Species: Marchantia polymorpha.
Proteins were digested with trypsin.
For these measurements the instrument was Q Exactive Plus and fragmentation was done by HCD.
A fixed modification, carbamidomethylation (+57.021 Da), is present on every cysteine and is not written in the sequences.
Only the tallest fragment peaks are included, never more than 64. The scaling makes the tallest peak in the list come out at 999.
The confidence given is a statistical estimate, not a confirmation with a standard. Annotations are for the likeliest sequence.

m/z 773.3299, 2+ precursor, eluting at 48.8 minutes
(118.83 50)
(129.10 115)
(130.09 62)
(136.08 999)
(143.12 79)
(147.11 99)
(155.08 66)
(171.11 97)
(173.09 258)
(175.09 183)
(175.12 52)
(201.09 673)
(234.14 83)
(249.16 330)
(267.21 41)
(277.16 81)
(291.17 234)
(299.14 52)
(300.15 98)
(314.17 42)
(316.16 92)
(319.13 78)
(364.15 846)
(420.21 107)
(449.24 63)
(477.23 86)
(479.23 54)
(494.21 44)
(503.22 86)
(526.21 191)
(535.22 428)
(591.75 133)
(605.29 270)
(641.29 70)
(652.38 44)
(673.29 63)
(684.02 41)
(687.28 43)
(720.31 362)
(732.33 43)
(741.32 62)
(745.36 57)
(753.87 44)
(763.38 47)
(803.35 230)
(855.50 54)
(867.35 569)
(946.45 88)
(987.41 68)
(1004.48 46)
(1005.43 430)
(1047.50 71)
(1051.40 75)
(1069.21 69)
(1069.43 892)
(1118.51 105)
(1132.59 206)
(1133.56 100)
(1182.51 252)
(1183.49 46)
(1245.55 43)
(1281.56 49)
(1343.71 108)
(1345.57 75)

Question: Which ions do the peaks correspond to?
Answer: 147.11 y1 +K | 234.14 y2 +S | 291.17 y3 +G | 420.21 y4 +E | 605.29 y6 +GQ | 720.31 y7 +D | 867.35 y8 +M[+15.9949] | 1069.43 y9 +W[+15.9949] | 535.22 y9^2+ | 1182.51 y10 +I | 591.75 y10^2+ | 1345.57 y11 +Y | 673.29 y11^2+ | 201.09 b2 +AE | 364.15 b3 +Y | 477.23 b4 +I | 129.10 y1-H2O | 130.09 y1-NH3 | 803.35 y8-CH4SO | 1005.43 y9-CH4SO | 1051.40 y9-H2O | 503.22 y9-CH4SO^2+ | 526.21 y9-H2O^2+ | 1118.51 y10-CH4SO | 1281.56 y11-CH4SO | 641.29 y11-CH4SO^2+ | 173.09 a2 | 449.24 a4 | 249.16 int YI-CO | 277.16 int YI | 316.16 int IW[+15.9949] | 479.23 int YIW[+15.9949] | 136.08 imm. Y

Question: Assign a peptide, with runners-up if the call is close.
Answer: AEYIW[+15.9949]M[+15.9949]DGQEGSK
Posterior probability: 90%
Other candidates: nothing close

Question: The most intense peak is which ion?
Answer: That peak, m/z 136.08, is imm. Y: the immonium ion of tyrosine.

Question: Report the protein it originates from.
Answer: Glutamine synthetase (AXG93_2899s1310, A0A176VCM0), residues 91 to 103 (not unique: other genes encoding it, 1).

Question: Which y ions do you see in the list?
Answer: y1, y2, y3, y4, y6, y7, y8, y9, y10 and y11.